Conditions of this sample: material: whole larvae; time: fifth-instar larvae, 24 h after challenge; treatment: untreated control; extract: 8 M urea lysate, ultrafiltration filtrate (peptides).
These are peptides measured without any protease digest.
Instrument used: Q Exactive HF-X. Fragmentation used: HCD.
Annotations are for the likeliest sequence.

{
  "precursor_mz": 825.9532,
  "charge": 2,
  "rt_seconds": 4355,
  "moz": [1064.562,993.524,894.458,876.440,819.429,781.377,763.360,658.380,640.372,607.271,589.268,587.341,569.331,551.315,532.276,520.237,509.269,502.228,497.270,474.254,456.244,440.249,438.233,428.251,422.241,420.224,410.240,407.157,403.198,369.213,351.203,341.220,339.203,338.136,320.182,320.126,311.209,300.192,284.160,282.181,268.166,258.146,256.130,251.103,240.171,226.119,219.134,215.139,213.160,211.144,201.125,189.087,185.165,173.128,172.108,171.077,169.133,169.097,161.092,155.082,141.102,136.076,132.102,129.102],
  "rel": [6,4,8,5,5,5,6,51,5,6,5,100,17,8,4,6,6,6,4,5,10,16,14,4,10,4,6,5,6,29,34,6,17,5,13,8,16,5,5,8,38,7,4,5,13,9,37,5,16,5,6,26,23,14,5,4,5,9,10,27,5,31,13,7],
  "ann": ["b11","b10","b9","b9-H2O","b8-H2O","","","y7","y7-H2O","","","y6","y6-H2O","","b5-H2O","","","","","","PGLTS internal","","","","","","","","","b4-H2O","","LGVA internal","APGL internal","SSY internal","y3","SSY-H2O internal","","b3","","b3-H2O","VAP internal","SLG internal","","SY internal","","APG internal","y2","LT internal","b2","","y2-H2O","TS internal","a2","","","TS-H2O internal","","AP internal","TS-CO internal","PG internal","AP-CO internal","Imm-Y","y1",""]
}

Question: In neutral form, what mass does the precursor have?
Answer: The neutral mass is 1649.892 Da, from (m/z − 1.00728) × 2.

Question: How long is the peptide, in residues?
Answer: Peptide length = 17 residues.

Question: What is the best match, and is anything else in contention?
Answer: LVSSYSSLGVAPGLTSI
Reliability: 0.98

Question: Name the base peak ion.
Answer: The ion at m/z 587.341 is y6, corresponding to the last 6 residues (PGLTSI), charge 1+.

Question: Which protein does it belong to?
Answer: Uncharacterized protein (HERILL_LOCUS3990, A0A7R8UHR6), residues 22 to 38.

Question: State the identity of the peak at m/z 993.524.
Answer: m/z 993.524 corresponds to b10, i.e. the first 10 residues (LVSSYSSLGV), charge 1+.